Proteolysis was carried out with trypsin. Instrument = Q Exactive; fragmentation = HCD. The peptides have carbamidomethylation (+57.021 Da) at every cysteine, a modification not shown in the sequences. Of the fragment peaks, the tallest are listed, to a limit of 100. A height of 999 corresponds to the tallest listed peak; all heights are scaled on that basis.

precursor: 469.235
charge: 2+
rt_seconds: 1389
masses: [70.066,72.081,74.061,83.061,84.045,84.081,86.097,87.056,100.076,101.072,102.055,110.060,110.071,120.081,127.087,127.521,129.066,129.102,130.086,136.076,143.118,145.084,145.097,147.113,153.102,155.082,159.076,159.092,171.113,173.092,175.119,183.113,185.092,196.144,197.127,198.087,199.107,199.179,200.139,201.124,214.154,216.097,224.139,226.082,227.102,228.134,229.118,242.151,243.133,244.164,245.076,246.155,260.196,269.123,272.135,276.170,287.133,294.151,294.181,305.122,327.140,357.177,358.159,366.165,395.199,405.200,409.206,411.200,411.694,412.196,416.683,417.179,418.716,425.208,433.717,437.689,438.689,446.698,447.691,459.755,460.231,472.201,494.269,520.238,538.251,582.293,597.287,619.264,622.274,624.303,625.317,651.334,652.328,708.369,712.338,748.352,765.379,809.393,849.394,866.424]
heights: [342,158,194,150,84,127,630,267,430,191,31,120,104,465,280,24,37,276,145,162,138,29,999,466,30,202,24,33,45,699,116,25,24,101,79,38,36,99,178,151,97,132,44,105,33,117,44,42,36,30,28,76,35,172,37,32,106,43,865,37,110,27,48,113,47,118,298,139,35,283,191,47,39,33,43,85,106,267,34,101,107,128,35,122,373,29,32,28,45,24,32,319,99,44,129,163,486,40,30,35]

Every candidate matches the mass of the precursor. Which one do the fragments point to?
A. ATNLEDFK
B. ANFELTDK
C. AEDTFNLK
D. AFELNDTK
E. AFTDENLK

A: ATNLEDFK. In terms of matched b and y ions, the counts are 10 for A, 3 for B, 4 for C, 3 for D and 4 for E.

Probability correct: 99%
Peak annotations: T immonium at 74.06 | E-H2O immonium at 84.05 | K-NH3 immonium at 84.08 | L/I immonium at 86.10 | N immonium at 87.06 | E immonium at 102.06 | F immonium at 120.08 | y(1)-H2O at 129.10 | y(1)-NH3 at 130.09 | a(2) at 145.10 | y(1) at 147.11 | b(2)-H2O at 155.08 | b(2) at 173.09 | TN-H2O internal at 198.09 | NL-CO internal at 200.14 | TN internal at 216.10 | NL internal at 228.13 | LE internal at 243.13 | ED internal at 245.08 | b(3)-H2O at 269.12 | y(2)-H2O at 276.17 | b(3) at 287.13 | y(2) at 294.18 | NLE internal at 357.18 | LED internal at 358.16 | y(3) at 409.21 | y(7)++ at 433.72 | precursor-H2O++ at 460.23 | NLED internal at 472.20 | y(4)-H2O at 520.24 | y(4) at 538.25 | y(5) at 651.33 | y(6)-NH3 at 748.35 | y(6) at 765.38 | y(7)-NH3 at 849.39 | y(7) at 866.42